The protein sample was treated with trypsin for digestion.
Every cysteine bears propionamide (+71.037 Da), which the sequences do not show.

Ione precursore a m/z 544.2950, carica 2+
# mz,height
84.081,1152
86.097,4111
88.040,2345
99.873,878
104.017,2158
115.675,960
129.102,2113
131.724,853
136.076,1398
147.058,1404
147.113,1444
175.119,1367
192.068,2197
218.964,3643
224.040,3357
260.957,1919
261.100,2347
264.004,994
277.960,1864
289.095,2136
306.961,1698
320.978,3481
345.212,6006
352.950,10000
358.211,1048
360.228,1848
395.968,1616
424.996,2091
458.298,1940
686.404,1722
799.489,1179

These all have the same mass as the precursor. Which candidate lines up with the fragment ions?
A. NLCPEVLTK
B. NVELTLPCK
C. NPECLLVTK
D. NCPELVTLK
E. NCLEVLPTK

NCLEVLPTK, option E.

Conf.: 99%
Annotated peaks:
immonium K-NH3: 84.08
immonium L/I: 86.10
y1-H2O: 129.10
y1: 147.11
a2: 261.10
b2: 289.10
y3: 345.21
y4: 458.30
y6: 686.40
y7: 799.49